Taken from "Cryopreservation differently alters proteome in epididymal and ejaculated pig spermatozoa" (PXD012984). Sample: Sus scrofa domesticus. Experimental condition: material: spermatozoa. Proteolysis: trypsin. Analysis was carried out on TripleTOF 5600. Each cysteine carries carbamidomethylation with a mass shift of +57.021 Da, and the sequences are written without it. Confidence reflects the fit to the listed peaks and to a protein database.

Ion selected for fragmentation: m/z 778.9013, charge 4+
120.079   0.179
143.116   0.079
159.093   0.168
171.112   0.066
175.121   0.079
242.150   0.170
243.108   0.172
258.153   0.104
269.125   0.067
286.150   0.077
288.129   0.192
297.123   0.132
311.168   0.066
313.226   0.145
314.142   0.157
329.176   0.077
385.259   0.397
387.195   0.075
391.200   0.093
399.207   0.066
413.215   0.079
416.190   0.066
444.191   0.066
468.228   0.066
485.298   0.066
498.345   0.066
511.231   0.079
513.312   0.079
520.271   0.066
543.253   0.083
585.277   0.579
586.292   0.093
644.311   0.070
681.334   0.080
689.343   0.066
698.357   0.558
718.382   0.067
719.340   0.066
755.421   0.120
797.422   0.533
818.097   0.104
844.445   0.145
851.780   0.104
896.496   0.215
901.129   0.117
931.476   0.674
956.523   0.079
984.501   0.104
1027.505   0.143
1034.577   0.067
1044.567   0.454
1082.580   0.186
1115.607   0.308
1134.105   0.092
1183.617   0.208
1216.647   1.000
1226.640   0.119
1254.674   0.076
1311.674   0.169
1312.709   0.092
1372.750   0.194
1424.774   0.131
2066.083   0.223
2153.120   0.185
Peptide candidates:
#1 VANGAFTGEISPGMIKDLGATWVVLGHSER, confident, 99%
Modifications: none
Chemical formula: C138H218N38O42S
Calculated monoisotopic mass: 3111.5812 Da
Intensity explained: 47%
Fragment assignments: {"175.121": "y1", "391.200": "y3", "585.277": "y5", "698.357": "y6", "797.422": "y7", "896.496": "y8", "1082.580": "y9", "1183.617": "y10", "1254.674": "y11", "1311.674": "y12", "1424.774": "y13", "956.523": "y17^2", "2066.083": "y19", "2153.120": "y20", "718.382": "y20^3", "1226.640": "y23^2", "818.097": "y23^3", "851.780": "y24^3", "171.112": "b2", "413.215": "b5", "286.150": "y2-H2O", "511.231": "y4-NH3", "681.334": "y6-NH3", "543.253": "b6-NH3", "644.311": "b7-NH3", "143.116": "a2", "242.150": "internal-LGA", "243.108": "internal-ANG", "399.207": "internal-PGMI", "120.079": "immonium F", "159.093": "immonium W"}